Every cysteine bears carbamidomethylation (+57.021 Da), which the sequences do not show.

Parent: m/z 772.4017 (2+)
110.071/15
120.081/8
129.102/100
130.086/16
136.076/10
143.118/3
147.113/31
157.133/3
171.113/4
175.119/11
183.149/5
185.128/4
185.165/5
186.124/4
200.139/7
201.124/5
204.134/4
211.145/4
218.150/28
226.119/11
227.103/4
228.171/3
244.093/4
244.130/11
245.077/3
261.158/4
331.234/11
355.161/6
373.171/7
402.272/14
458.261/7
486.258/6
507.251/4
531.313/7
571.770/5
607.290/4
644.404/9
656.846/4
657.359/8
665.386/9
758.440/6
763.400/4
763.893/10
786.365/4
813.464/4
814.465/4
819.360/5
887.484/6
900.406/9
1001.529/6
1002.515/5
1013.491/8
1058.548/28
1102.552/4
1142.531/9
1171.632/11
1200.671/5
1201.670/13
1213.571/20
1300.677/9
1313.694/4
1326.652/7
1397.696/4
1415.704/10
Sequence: KDELGNENLEALAK
P(correct): 99%
Molecular formula: C65H110N18O25 | Monoisotopic mass: 1542.7890 Da | Bonds covered: 13 of 13 | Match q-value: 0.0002 | Measured neutral mass: 1542.789 Da
Assignments:
- y1-H2O, 129.102
- y1-NH3, 130.086
- internal LG-CO, 143.118
- y1, 147.113
- internal AL-CO, 157.133
- internal LG, 171.113
- internal AL, 185.128
- y2-H2O, 200.139
- y2-NH3, 201.124
- y2, 218.150
- b2-H2O, 226.119
- b2-NH3, 227.103
- internal NE, 244.093
- b2, 244.130
- internal DE, 245.077
- y3, 331.234
- b3-H2O, 355.161
- b3, 373.171
- y4, 402.272
- a4, 458.261
- b4, 486.258
- b9++, 507.251
- y5, 531.313
- b10++, 571.770
- b11++, 607.290
- y6, 644.404
- y7, 758.440
- prec-H2O++, 763.400
- prec-NH3++, 763.893
- b7, 786.365
- y8, 887.484
- b8, 900.406
- y9, 1001.529
- b9, 1013.491
- y10, 1058.548
- b10, 1142.531
- y11, 1171.632
- b11, 1213.571
- y12, 1300.677
- b12, 1326.652
- b13, 1397.696
- y13, 1415.704

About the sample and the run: Proteolysis was carried out with trypsin. Tandem mass spectra were obtained on Orbitrap Exploris 480 by means of HCD fragmentation.